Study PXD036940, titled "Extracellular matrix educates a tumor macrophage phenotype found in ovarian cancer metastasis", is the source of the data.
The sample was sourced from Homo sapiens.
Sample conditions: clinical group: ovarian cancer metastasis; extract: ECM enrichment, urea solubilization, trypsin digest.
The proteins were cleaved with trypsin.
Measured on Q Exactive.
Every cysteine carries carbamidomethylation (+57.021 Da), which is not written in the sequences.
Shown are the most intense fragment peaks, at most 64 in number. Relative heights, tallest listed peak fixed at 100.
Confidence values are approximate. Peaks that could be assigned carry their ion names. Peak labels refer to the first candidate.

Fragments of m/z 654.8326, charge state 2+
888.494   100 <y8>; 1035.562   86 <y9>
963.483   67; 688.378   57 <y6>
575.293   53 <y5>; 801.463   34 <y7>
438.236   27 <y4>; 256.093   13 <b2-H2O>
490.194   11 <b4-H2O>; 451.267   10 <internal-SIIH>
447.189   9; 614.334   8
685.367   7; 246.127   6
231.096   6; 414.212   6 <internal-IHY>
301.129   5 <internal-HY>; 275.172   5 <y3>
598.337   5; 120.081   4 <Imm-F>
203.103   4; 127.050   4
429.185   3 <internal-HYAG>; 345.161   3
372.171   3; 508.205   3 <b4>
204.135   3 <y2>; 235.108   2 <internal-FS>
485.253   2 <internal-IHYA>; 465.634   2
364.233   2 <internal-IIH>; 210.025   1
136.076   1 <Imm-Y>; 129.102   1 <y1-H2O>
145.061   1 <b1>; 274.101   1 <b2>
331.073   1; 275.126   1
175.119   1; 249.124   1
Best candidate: (carb)-TEFSIIHYAGK
Assignment confidence: high
Lower-ranked matches: -
Chemical formula: C60H89N15O18
Precursor error: -0.3 ppm
Intensity explained: 77%
Backbone bonds with an ion: 9 of 10
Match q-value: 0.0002
Precursor neutral mass: 1307.651 Da